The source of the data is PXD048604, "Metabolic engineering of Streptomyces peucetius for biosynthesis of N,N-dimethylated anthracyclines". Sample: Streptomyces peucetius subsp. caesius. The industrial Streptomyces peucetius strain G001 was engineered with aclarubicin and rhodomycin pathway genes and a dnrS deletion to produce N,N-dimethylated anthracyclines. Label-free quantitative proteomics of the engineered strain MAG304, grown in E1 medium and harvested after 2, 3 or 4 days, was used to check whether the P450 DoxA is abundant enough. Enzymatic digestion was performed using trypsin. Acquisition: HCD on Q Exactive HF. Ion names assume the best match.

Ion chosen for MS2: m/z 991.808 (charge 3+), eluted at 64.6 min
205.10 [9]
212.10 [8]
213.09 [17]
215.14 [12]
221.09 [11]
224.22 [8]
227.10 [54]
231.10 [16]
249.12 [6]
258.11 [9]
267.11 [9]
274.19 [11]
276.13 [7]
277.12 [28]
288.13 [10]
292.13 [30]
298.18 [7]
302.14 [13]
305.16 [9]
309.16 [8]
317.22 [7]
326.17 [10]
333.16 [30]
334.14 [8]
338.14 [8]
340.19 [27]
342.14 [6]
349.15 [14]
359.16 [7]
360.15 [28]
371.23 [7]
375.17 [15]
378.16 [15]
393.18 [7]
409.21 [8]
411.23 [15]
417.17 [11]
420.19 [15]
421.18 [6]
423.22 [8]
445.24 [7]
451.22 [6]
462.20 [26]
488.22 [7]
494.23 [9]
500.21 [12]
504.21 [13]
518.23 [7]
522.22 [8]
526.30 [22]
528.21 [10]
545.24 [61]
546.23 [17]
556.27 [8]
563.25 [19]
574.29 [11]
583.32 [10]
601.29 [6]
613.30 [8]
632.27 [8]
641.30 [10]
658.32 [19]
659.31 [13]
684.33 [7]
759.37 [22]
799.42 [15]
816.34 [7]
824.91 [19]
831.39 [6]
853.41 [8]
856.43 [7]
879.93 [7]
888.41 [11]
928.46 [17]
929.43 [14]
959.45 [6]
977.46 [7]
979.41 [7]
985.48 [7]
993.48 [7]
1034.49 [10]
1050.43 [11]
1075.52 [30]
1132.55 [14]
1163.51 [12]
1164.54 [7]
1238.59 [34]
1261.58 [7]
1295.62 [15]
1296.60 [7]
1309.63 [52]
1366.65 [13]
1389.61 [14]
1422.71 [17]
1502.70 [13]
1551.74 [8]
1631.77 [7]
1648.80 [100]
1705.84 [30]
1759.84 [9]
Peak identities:
526.30 y4
799.42 y6
928.46 y7
1075.52 y8
1238.59 y9
1309.63 y10
1422.71 y11
1551.74 y12
1648.80 y13
824.91 y13^2+
333.16 b3
462.20 b4
563.25 b5
977.46 b9
1034.49 b10
371.23 y3-18
1631.77 y13-17
1759.84 y14-17
879.93 y14-18^2+
545.24 b5-18
658.32 b6-18
759.37 b7-18
888.41 b8-18
959.45 b9-18
305.16 a3
258.11 internal-EAG
292.13 internal-AGY
302.14 internal-TEA
334.14 internal-GFE
340.19 internal-PEI
349.15 internal-GYQ
359.16 internal-TEAG
360.15 internal-FET-18
378.16 internal-FET
411.23 internal-PEIA
420.19 internal-AGYQ
518.23 internal-YQPE
574.29 internal-PEIAY
Ranked matches:
- [Carbamidomethyl]-AGFETLTEAGYQPEIAYFEC[Carbamidomethyl]LHELK, probability 70%